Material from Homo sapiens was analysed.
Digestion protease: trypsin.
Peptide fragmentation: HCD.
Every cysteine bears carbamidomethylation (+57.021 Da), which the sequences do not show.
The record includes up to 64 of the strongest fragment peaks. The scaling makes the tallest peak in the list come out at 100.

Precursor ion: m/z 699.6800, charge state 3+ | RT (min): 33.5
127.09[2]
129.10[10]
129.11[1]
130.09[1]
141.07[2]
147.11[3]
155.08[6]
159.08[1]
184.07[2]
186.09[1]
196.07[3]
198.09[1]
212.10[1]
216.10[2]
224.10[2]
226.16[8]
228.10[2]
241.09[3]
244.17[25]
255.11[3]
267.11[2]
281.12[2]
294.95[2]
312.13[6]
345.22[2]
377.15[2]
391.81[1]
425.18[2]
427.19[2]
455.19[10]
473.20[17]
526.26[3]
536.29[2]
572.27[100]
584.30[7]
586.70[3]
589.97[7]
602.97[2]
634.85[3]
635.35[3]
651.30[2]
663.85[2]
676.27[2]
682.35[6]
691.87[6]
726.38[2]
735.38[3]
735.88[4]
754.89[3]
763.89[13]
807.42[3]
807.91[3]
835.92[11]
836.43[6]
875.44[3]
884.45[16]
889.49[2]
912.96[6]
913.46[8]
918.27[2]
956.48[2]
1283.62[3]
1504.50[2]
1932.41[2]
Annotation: 129.10 = y1-H2O | 130.09 = y1-NH3 | 147.11 = y1 | 186.09 = b3 | 198.09 = int. GAS-H2O | 212.10 = int. GPG | 216.10 = int. GAS | 226.16 = y2-H2O | 244.17 = y2 | 255.11 = b4-H2O | 312.13 = b5-H2O | 345.22 = y3 | 427.19 = b6 | 634.85 = y13++ | 635.35 = y13++ iso1 | 691.87 = y15++ | 726.38 = y16-H2O++ | 735.38 = y16++ | 735.88 = y16++ iso1 | 754.89 = y17-H2O++ | 763.89 = y17++ | 807.42 = y18++ | 807.91 = y18++ iso1 | 835.92 = y19++ | 875.44 = y20-H2O++ | 884.45 = y20++ | 889.49 = y8 | 912.96 = y21++ | 913.46 = y21++ iso1 | 956.48 = y22++
Likeliest peptide: GGASGPGSGSGGPGGPAGRMSLTPK (0.99)
Mods: none
Precursor mass error: +5.4 ppm
Matched intensity: 42%
Backbone bonds with an ion: 13 of 24
Species: Homo sapiens
Neutral mass: 2096.018 Da